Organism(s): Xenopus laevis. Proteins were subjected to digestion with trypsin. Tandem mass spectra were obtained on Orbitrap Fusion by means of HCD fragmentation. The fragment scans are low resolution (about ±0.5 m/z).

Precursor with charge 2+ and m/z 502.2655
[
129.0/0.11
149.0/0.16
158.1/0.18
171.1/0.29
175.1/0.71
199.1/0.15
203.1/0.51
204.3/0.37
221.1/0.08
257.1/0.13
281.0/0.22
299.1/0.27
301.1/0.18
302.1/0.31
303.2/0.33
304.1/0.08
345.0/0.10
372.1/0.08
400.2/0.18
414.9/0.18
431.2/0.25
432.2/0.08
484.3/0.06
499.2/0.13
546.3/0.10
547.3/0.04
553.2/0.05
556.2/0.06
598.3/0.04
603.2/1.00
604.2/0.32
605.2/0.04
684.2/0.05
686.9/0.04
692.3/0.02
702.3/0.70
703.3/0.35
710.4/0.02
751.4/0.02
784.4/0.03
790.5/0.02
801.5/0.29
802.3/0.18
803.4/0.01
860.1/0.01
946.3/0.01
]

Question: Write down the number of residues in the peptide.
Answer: Residues: 11.

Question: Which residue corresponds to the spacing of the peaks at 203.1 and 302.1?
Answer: It works out to 99.0, which fits valine (V) (residue mass 99.1).

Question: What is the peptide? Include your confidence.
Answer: CVVVGDGAVGK (99%)

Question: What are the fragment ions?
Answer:
ion	m/z
y7	603.2
a2	175.1
y8	702.3
b2	203.1
y8 isotope	703.3
y3	303.2
y7 isotope	604.2
b3	302.1
y9	801.5
y5	431.2
y9 isotope	802.3
y1-18	129.0
y6	546.3
y5 isotope	432.2
b6-17	556.2
y6 isotope	547.3
y9-17	784.4

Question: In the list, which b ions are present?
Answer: b2 and b3.

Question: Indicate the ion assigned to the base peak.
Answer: m/z 603.2 is assigned as y7, that is, the last 7 residues (GDGAVGK), charge 1+.